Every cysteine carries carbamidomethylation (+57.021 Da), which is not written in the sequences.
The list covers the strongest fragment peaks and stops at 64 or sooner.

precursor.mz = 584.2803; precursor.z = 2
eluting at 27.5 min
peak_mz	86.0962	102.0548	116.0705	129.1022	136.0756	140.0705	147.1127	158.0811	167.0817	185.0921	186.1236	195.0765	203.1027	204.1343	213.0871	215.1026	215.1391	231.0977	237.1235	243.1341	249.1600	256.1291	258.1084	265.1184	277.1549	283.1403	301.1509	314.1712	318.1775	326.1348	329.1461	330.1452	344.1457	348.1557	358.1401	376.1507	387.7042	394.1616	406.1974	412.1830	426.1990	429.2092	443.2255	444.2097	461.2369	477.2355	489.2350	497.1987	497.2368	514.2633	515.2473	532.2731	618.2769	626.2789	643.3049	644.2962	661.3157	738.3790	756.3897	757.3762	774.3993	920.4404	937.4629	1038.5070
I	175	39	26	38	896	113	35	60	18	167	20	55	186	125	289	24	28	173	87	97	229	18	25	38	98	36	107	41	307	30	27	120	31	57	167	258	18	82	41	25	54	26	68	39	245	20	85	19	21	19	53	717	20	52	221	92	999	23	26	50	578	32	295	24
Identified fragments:
y1 147.1127
y2 204.1343
y3 318.1775
y4 461.2369
y5 532.2731
y6 661.3157
y7 774.3993
y7^2 387.7042
y8 937.4629
y9 1038.5070
b2 231.0977
b3 394.1616
y1-H2O 129.1022
y2-H2O 186.1236
y3-NH3 301.1509
y4-H2O 443.2255
y4-NH3 444.2097
y5-H2O 514.2633
y5-NH3 515.2473
y6-H2O 643.3049
y7-H2O 756.3897
y7-NH3 757.3762
y8-NH3 920.4404
b2-H2O 213.0871
b3-H2O 376.1507
b4-H2O 489.2350
b5-H2O 618.2769
a1 102.0548
a2 203.1027
int(AE[Methyl]) 215.1026
int(LE-CO) 215.1391
int(TY-CO) 237.1235
int(LE) 243.1341
int(YL-CO) 249.1600
int(E[Methyl]N) 258.1084
int(TY) 265.1184
int(YL) 277.1549
int(LEA) 314.1712
int(EAE[Methyl]-H2O) 326.1348
int(AE[Methyl]N) 329.1461
int(EAE[Methyl]) 344.1457
int(YLE) 406.1974
int(YLEA) 477.2355
Imm-L/I 86.0962
Imm-Y 136.0756
Candidates: {"ETYLEAE[Methyl]NGK": "90%"}
Modifications: methylation on E7; Molecular formula: C50H78N12O20; Calculated mass: 1166.5455 Da; Intensity explained: 86%; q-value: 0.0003; Observed mass: 1166.546 Da; Order taken from the database: none

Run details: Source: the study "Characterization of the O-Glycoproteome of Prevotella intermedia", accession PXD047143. Origin (species): Prevotella intermedia ATCC 25611 = DSM 20706. The sample: strain: ATCC 25611. Digestion was done with trypsin. Spectra were acquired on Orbitrap Fusion Lumos.